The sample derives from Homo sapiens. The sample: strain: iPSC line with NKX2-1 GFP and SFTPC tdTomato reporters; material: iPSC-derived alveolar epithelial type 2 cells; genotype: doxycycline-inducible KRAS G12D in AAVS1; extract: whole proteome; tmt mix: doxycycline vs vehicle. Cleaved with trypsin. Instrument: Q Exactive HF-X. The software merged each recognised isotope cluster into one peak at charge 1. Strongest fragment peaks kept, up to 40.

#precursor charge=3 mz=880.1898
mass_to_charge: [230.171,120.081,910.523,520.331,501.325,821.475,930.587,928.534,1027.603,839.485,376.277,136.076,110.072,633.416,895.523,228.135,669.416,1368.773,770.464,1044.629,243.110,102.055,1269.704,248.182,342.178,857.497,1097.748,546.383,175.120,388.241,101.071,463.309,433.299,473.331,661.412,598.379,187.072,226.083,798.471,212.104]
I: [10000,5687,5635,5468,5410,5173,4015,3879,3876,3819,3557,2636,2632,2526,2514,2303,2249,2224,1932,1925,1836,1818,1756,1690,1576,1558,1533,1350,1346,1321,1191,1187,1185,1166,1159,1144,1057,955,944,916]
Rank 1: [TMT6plex]-ASIPATSAVQNVLINPSLIGSK[TMT6plex]
Confidence: very strong, 99%
Other possibilities: none found
PTMs: a TMT 6/10/11-plex tag on the N-terminus and a TMT 6/10/11-plex tag on K22
Molecular formula: C112[13C]8H206N28[15N]2O35
Error: +0.2 ppm
Matched intensity: 70%
Cleavages seen: 16 of 21
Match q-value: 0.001
Protein: Transcription initiation factor TFIID subunit 9 (TAF9, Q16594)
Position in protein: 201-222
Species: Homo sapiens
Measured neutral mass: 2637.548 Da
Order not fixed by the main ion series: A1-S2, Q10-N11, P16-L18
What each peak is:
101.071 → imm(Q)
212.104 → int(NP)
228.135 → int(VQ)
230.171 → whole tag
243.110 → int(QN)
342.178 → int(VQN)
376.277 → y1
388.241 → b2
463.309 → y2
473.331 → a3
501.325 → b3
520.331 → y3
598.379 → b4
633.416 → y4
669.416 → b5
770.464 → b6
839.485 → b7-H2O
857.497 → b7
910.523 → b8-H2O
928.534 → b8
930.587 → y7
1027.603 → b9
1044.629 → y8
1269.704 → b11
1368.773 → b12